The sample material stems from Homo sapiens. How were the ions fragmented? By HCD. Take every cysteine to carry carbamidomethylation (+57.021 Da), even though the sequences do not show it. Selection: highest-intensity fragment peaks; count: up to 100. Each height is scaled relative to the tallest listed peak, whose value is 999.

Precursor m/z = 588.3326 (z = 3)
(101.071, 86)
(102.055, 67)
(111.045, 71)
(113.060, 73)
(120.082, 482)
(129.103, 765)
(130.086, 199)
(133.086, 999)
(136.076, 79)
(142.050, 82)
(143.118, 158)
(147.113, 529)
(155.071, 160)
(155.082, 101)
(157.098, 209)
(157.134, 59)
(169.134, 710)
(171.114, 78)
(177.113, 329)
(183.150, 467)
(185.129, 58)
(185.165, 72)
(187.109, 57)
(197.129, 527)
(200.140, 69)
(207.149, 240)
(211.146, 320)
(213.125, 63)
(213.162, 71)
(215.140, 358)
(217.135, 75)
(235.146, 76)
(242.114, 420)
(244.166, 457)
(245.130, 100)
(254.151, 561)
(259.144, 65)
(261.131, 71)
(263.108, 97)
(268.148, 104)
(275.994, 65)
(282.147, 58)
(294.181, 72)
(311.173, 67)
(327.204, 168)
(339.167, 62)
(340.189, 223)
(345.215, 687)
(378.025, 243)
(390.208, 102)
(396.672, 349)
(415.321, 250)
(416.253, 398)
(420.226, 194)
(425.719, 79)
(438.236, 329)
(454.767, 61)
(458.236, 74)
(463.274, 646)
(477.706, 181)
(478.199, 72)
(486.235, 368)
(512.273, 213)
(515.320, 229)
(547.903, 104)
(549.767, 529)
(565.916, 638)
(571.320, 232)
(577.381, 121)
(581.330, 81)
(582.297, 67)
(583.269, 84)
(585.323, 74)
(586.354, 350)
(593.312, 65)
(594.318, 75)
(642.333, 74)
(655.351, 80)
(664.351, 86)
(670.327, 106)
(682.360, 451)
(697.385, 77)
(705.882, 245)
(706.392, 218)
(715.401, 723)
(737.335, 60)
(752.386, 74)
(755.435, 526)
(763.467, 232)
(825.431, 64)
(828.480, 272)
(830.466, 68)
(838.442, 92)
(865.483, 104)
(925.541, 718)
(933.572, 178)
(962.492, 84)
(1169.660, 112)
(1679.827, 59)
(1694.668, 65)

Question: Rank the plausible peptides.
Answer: GVPVPGSPFPLEAVAPTK (99%)

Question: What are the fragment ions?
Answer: a2 at 129.103 | y7 at 715.401 | y9 at 925.541 | y3 at 345.215 | y9++ at 463.274 | b3 at 254.151 | y1 at 147.113 | Imm-F at 120.082 | internal-PGS at 242.114 | y4 at 416.253 | internal-PGSPF at 486.235 | y6 at 586.354 | internal-PVPGS at 438.236 | y8 at 828.480 | y14++ at 705.882 | y5 at 515.320 | internal-PLE at 340.189 | b2 at 157.098 | y1-NH3 at 130.086 | y3-H2O at 327.204 | y11 at 1169.660 | b9 at 838.442 | internal-PLEAVA at 581.330 | internal-PFPLEA at 655.351 | y7-H2O at 697.385 | b7 at 594.318 | y11++ at 585.323 | internal-PVP at 294.181 | Imm-E at 102.055 | internal-PGSP at 339.167 | y9-NH3++ at 454.767

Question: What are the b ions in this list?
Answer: b2, b3, b7 and b9.

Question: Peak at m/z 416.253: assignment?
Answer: At m/z 416.253: y4, corresponding to the last 4 residues (APTK), charge 1+.

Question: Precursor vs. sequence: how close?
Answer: We calculate m/z 588.3295, so the error is +5.4 ppm.

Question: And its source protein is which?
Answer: Filamin-A (FLNA, P21333), residues 1049 to 1066.